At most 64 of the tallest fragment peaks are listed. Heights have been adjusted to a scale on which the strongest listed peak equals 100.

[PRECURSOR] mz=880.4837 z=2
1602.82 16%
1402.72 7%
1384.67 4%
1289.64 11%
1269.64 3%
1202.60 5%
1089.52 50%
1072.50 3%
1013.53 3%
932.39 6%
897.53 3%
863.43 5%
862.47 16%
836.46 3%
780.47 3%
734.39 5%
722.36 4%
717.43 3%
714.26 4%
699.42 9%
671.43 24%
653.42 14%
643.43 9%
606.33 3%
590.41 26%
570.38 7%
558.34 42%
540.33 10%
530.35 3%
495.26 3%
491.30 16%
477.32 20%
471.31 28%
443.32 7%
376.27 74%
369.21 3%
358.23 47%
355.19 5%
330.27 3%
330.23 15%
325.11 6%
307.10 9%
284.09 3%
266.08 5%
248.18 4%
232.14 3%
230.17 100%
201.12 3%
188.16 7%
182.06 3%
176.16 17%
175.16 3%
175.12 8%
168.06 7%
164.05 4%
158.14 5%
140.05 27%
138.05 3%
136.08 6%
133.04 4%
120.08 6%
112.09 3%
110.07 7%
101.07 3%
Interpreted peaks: 376.27: y1, 491.30: y2, 606.33: y3, 734.39: y4, 863.43: y5, 1089.52: y7, 1202.60: y8, 1289.64: y9, 1402.72: y10, 358.23: b1, 471.31: b2, 558.34: b3, 671.43: b4, 897.53: b6, 1269.64: b9, 1384.67: b10, 1072.50: y7-NH3, 540.33: b3-H2O, 653.42: b4-H2O, 330.23: a1, 443.32: a2, 530.35: a3, 643.43: a4, 201.12: internal IS, 714.26: internal PEEQDD, 101.07: immonium Q, 230.17: whole tag
Assignment: [+229.1629]-QISIPEEQDDK[+229.1629], probability 90%
Elemental formula: C70[13C]8H128N16[15N]2O27; Precursor mass error: +7.0 ppm; Share of listed intensity explained: 65%; Backbone bonds with an ion: 9 of 10; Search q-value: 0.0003; Source protein: Titin-like (NEMVEDRAFT_v1g198679, A7RL36); Protein positions: 922-932; Precursor neutral mass: 1758.953 Da; Order not fixed by the main ion series: P5-E6

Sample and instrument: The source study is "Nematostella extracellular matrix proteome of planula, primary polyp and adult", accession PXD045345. Species sampled: Nematostella vectensis. Proteolysis was carried out with trypsin. The data come from Q Exactive.